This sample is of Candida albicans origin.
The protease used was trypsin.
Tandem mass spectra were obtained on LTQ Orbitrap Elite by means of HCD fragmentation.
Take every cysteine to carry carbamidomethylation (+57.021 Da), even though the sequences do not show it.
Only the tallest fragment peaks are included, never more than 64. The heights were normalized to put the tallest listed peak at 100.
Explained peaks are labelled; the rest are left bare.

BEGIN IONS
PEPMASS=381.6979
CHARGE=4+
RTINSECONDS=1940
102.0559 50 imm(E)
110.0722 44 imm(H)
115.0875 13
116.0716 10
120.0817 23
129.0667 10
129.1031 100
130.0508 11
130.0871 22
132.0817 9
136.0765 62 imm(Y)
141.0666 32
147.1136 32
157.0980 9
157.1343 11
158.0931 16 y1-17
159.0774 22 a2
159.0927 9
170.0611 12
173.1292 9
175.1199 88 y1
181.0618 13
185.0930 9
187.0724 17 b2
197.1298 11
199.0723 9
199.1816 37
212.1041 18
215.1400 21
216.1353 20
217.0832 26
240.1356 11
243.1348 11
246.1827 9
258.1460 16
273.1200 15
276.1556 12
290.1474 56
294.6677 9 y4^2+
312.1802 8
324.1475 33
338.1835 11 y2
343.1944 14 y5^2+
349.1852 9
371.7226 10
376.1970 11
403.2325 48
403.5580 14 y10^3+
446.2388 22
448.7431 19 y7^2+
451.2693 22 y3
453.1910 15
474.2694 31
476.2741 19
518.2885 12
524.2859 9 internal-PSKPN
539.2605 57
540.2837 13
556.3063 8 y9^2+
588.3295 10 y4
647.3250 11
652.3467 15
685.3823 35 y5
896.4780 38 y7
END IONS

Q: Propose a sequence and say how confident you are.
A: ADEPSKPNPHLYR - 99%

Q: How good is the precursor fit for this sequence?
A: m/z (calc) = 381.6955; error = +6.3 ppm.

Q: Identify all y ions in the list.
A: y1, y2, y3, y4, y5, y7, y9 and y10.